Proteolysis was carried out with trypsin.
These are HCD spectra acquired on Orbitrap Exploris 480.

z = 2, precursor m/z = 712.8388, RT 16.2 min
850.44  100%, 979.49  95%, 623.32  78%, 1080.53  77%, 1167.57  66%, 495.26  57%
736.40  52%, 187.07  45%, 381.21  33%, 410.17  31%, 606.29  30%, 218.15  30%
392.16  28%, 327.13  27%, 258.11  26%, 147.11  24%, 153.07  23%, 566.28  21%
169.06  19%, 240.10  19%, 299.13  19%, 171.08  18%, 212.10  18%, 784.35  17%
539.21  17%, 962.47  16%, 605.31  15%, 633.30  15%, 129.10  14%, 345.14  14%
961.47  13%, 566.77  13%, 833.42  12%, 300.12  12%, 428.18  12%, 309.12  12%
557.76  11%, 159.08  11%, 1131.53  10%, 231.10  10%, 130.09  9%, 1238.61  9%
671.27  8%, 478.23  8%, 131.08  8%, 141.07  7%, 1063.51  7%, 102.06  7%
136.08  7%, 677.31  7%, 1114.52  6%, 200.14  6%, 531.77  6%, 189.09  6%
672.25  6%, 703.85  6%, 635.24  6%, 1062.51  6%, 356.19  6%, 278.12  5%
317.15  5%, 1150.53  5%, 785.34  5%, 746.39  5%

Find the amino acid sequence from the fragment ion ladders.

The precursor's neutral mass is 1423.663 Da, given m/z 712.8388 and charge 2+.

For the y series, read from the C-terminus and start from water plus a proton (19.018):
y1 147.11: +128.09 = K
y2 218.15: +71.04 = A
y3 381.21: +163.06 = Y
y4 495.26: +114.05 = N
y5 623.32: +128.06 = Q
y6 736.40: +113.08 = L/I
y7 850.44: +114.04 = N
y8 979.49: +129.05 = E
y9 1080.53: +101.04 = T
y10 1167.57: +87.04 = S
y11 1238.61: +71.04 = A
Delta (MH+ - last y): 186.06 = a gap consistent with W, or A + D, or E + G

b series (read from the N-terminus; start 1.007, a proton):
b ion 187.07: +186.06 = a gap consistent with W, or A + D, or E + G
b ion 258.11: +71.04 = A
b ion 345.14: +87.03 = S

Result: {186.06}ASTENLQNYAK, incomplete where a mass is shown. I and L are not distinguished.

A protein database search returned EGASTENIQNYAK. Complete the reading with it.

Gap 186.06 -> EG (186.064)
Total: 1423.658 Da calculated, 1423.663 Da from the precursor.

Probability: 99%
Interpreted peaks: a1+ 102.06 | y1-H2O+ 129.10 | y1-NH3+ 130.09 | Imm-Y 136.08 | y1+ 147.11 | a2+ 159.08 | b2-H2O+ 169.06 | int(ST-H2O) 171.08 | b2+ 187.07 | int(ST) 189.09 | y2-H2O+ 200.14 | y2+ 218.15 | int(TE) 231.10 | b3-H2O+ 240.10 | b3+ 258.11 | int(NY) 278.12 | a4+ 317.15 | b4-H2O+ 327.13 | b4+ 345.14 | int(NIQ) 356.19 | y3+ 381.21 | b5-H2O+ 428.18 | y4-NH3+ 478.23 | y4+ 495.26 | y9-H2O++ 531.77 | y5-NH3+ 606.29 | y5+ 623.32 | b7-H2O+ 671.27 | b7-NH3+ 672.25 | y6+ 736.40 | b8-H2O+ 784.35 | y7-NH3+ 833.42 | y7+ 850.44 | y8-H2O+ 961.47 | y8-NH3+ 962.47 | y8+ 979.49 | y9-NH3+ 1063.51 | y9+ 1080.53 | y10-NH3+ 1150.53 | y10+ 1167.57 | y11+ 1238.61